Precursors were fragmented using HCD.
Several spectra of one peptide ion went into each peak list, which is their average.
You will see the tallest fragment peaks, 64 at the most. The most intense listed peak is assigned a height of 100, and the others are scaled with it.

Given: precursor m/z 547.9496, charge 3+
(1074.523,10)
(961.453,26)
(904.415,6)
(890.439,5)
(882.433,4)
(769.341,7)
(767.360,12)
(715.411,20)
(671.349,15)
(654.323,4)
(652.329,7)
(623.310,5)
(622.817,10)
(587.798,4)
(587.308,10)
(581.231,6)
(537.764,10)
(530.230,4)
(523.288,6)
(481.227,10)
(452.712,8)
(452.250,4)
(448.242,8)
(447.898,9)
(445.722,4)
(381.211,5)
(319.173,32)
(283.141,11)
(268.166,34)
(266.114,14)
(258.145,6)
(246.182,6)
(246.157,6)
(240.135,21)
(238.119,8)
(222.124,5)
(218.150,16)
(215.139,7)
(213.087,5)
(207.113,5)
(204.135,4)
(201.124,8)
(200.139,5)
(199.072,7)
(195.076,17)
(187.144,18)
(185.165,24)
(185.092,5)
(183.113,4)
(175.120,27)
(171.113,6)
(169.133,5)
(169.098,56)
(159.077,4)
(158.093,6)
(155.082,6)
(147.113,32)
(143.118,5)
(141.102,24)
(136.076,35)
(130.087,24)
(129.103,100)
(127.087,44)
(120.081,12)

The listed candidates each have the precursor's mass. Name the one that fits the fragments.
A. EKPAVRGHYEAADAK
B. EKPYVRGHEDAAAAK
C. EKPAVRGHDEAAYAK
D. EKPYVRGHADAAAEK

C, i.e. EKPAVRGHDEAAYAK. b and y ions matched to peaks: 8 for A, 3 for B, 11 for C and 2 for D.

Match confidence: very high, 99%
Peak annotations:
y1-H2O: 129.103
y1-NH3: 130.087
immonium Y: 136.076
y1: 147.113
b3-H2O++: 169.098
y2-H2O: 200.139
y2-NH3: 201.124
y2: 218.150
b2-H2O: 240.135
b2: 258.145
internal PAV: 268.166
y3: 381.211
y4: 452.250
y8++: 452.712
y9++: 481.227
y5: 523.288
y6: 652.329
y7: 767.360
y8: 904.415